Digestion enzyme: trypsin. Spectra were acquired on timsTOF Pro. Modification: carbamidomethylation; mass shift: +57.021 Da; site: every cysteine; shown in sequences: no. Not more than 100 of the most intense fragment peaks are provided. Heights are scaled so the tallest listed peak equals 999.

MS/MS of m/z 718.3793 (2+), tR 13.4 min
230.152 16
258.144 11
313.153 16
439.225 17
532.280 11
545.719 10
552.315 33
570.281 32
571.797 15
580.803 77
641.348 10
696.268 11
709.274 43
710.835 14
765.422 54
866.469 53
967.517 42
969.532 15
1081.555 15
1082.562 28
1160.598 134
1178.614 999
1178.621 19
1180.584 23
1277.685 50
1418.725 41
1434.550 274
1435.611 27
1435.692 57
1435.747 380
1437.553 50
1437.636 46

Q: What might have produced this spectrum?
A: TGVPNTTGGVIYTR, 0.99

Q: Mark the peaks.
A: 439.23: y3 | 552.32: y4 | 765.42: y7 | 866.47: y8 | 967.52: y9 | 1081.56: y10 | 1178.61: y11 | 1277.69: y12 | 258.14: b3 | 570.28: b6 | 1160.60: b12 | 532.28: y10-H2O++ | 580.80: y11-H2O++ | 230.15: a3 | 1435.75: p

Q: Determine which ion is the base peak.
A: The peak at m/z 1178.614 belongs to y11, i.e. the last 11 residues (PNTTGGVIYTR), charge 1+.